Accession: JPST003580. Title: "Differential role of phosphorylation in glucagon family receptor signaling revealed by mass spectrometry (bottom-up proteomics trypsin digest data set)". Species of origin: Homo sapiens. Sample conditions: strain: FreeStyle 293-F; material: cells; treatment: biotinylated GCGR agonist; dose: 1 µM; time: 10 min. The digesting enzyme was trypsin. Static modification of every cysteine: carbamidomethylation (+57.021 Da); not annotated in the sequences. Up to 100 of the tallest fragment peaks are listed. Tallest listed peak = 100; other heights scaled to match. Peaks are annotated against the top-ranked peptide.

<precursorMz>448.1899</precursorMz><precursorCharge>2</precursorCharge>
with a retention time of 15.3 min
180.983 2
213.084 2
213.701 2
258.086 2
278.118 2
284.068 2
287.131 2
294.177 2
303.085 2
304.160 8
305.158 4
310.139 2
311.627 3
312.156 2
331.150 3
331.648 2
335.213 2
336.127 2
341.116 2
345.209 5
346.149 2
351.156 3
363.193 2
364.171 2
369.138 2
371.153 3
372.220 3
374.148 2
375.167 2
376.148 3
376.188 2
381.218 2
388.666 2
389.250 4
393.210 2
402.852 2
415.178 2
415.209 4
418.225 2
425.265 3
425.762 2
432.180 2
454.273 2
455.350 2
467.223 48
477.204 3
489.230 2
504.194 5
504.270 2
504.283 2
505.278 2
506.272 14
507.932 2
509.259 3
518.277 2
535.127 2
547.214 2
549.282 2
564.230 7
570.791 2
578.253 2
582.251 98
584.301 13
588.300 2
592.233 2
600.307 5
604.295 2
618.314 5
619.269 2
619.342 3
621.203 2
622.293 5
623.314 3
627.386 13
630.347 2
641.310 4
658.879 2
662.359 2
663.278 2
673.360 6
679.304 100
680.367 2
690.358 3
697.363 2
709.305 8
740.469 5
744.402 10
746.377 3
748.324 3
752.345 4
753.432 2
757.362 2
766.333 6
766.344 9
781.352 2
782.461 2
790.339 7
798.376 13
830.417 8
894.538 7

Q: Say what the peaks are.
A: 304.160 (y2 +ER) | 467.223 (y3 +Y) | 582.251 (y4 +D) | 679.304 (y5 +P) | 766.333 (y6 +S) | 592.233 (b5) | 287.131 (y2-NH3) | 564.230 (y4-H2O) | 331.150 (y5-H2O^2) | 331.648 (y5-NH3^2) | 748.324 (y6-H2O) | 376.148 (internal-PDY)

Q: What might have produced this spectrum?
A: ESPDYER
How sure: high, 98%
Could also be: -

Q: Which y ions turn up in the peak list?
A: y2, y3, y4, y5 and y6.